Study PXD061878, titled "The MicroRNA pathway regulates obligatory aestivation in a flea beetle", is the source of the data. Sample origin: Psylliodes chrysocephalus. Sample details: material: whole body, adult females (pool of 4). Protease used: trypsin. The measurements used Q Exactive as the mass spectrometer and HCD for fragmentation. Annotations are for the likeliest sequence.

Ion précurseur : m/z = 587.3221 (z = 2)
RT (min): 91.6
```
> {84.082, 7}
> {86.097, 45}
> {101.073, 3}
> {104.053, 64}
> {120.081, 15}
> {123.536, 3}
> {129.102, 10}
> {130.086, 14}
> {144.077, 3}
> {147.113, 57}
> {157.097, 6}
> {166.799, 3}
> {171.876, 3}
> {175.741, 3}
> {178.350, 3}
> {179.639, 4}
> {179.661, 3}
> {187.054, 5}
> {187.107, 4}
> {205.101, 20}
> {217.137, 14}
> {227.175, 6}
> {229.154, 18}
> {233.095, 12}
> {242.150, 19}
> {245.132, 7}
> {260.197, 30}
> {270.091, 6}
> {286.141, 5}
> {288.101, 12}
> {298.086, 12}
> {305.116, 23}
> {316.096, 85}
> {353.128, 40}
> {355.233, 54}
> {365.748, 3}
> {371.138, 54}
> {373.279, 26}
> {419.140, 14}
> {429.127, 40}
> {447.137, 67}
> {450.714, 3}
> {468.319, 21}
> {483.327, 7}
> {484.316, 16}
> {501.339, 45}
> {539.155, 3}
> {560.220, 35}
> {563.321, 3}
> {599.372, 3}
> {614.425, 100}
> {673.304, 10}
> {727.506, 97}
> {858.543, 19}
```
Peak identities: y1+ = 147.113, y2+ = 260.197, y3+ = 373.279, y4+ = 501.339, y5+ = 614.425, y6+ = 727.506, y7+ = 858.543, b3+ = 316.096, b4+ = 447.137, b5+ = 560.220, b6+ = 673.304, y1-H2O+ = 129.102, y1-NH3+ = 130.086, y4-H2O+ = 483.327, y4-NH3+ = 484.316, b3-H2O+ = 298.086, b4-H2O+ = 429.127, a2+ = 187.054, a3+ = 288.101, a4+ = 419.140, int TM-CO = 205.101, int ML-CO = 217.137, int LI = 227.175, int TM = 233.095, int IQ = 242.150, int ML = 245.132, int LIQ = 355.233, int LIQL = 468.319, K-NH3 immonium = 84.082, L/I immonium = 86.097, M immonium = 104.053
Interpretation: C(pyrocam)ATMLIQLLK (70%)
Precursor neutral mass: 1172.630 Da